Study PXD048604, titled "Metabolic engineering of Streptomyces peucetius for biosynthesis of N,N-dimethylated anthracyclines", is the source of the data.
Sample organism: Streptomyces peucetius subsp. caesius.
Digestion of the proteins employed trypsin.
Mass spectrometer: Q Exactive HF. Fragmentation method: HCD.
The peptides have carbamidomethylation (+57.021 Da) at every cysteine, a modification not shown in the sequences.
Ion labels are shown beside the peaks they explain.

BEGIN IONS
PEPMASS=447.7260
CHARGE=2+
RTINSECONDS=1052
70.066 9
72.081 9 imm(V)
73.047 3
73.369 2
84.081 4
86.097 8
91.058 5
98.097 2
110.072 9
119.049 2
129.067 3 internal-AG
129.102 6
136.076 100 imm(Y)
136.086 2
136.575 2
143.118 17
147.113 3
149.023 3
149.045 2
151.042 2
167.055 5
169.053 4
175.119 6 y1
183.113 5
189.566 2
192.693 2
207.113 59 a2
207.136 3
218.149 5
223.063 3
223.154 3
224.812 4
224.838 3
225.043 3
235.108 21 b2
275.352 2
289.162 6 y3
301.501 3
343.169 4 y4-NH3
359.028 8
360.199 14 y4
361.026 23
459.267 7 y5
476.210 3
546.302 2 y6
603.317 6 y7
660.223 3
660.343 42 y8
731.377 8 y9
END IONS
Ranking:
  YAGGSVAGGR - 99%
Modified residues: none
Elemental formula: C37H59N13O13
Calculated monoisotopic mass: 893.4355 Da
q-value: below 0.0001
Protein: non-specific serine/threonine protein kinase (OGH68_18945, A0ABY6IBL8)
Taxon: Streptomyces peucetius
Neutral mass: 893.437 Da